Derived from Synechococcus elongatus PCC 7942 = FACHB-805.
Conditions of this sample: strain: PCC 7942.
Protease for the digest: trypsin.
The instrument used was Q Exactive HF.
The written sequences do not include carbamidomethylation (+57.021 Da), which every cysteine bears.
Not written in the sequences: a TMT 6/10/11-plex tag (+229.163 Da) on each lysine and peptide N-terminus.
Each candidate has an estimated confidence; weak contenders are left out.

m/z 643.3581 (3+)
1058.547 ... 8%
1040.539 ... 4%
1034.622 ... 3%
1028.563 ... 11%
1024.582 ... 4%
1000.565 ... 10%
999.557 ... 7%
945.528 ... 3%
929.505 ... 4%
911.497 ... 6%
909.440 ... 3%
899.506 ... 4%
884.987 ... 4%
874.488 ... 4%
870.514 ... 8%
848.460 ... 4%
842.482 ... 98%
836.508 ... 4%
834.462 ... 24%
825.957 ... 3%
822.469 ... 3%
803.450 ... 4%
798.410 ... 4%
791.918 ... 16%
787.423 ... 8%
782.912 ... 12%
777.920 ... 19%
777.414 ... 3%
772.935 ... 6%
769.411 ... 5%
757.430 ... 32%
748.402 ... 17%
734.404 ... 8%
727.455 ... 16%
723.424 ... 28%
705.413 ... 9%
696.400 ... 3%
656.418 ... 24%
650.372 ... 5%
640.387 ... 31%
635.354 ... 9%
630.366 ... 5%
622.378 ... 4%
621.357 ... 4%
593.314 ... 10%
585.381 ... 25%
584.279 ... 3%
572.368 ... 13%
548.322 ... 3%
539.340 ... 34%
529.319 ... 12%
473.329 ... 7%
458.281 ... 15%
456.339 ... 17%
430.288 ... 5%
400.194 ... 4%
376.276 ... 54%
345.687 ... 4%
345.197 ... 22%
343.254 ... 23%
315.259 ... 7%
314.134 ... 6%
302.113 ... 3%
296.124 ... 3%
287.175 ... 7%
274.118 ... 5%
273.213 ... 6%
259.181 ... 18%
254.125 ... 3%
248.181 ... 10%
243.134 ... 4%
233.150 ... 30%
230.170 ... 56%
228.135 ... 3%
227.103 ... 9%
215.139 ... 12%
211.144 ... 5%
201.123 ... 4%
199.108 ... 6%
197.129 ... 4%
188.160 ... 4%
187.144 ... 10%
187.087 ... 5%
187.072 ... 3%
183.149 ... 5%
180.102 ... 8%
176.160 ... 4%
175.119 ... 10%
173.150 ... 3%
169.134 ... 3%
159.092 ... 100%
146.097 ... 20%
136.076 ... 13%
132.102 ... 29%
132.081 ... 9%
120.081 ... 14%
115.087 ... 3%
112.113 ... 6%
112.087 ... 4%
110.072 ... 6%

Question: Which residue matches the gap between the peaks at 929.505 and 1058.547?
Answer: Gap of 129.042 observed, consistent with residue mass 129.043 for glutamate (E).

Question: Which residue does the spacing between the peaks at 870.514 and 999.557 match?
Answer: For a gap of 129.043, the match is glutamate (E), with residue mass 129.043.

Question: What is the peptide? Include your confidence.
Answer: DLADLIENRPESLTL [confident, 98%]

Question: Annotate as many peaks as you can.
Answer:
132.102 → y1
233.150 → y2
929.505 → y8
1058.547 → y9
345.197 → b1
458.281 → b2
529.319 → b3
757.430 → b5
870.514 → b6
999.557 → b7
635.354 → b9^2
748.402 → b11^2
791.918 → b12^2
848.460 → b13^2
215.139 → y2-H2O
911.497 → y8-H2O
1040.539 → y9-H2O
782.912 → b12-H2O^2
430.288 → a2
296.124 → internal PES-H2O
314.134 → internal PES
400.194 → internal ENR
112.087 → imm R-NH3
230.170 → intact tag
Another precursor seems to contribute: LIEAADWLM(+15.99)TYK (3+), giving y1 376.276, b2 456.339, y2 539.340, b3 585.381, y3 640.387, b4 656.418, b5 727.455, y4 787.423, b6 842.482, b7 1028.563